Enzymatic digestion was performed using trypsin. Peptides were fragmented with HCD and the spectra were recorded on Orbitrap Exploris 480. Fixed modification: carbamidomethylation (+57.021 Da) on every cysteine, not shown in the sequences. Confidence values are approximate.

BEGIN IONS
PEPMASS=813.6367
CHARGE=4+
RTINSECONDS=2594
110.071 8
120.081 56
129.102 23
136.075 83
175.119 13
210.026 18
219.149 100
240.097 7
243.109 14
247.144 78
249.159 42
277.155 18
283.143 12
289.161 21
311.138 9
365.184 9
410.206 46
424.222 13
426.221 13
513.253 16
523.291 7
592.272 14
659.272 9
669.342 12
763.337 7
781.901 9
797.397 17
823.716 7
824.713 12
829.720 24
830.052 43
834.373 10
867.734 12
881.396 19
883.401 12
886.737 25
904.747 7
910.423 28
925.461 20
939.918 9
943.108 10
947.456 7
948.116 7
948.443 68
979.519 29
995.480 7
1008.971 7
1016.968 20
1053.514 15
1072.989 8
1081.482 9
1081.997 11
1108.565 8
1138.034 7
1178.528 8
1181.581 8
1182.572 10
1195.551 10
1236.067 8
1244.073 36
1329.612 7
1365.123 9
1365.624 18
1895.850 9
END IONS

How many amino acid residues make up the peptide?
The peptide has 28 residues.

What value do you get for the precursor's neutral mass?
Applying (m/z − 1.00728) × 4 yields 3250.518 Da.

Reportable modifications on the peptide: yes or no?
Yes. Modification entry: formylation on K23.

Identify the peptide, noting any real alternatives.
VFYLAGNPDIEHPETMQQQQQQK(+27.99)SHGGR
Estimated confidence: high

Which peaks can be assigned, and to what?
110.07,imm. H
120.08,imm. F
136.08,imm. Y
175.12,y1
219.15,a2
243.11,internal AGN
247.14,b2
249.16,internal YL-CO
277.16,internal YL
283.14,internal FY-CO
289.16,y3
311.14,internal FY
410.21,b3
424.22,internal FYL
426.22,y4
513.25,y5
523.29,b4
592.27,internal PDIEH
669.34,y6
797.40,y7
829.72,y21(3+)
830.05,y21(3+) iso1
867.73,y22(3+)
886.74,y23(3+)
910.42,y24(3+)
925.46,y8
939.92,y16-NH3(2+)
948.12,y25(3+)
948.44,y16(2+)
1016.97,y17(2+)
1053.51,y9
1072.99,y18-NH3(2+)
1081.48,y18(2+)
1138.03,y19(2+)
1181.58,y10
1195.55,y20(2+)
1244.07,y21(2+)
1329.61,y23(2+)
1365.12,y24(2+)
1365.62,y24(2+) iso1

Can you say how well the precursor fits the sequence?
With a calculated m/z of 813.6376, the error comes to -1.1 ppm.

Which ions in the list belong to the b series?
b2, b3 and b4.

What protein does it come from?
Glycinin G5 (GY5, P04347, Glycine max), residues 186 to 213; it is shared, with other genes numbering 1.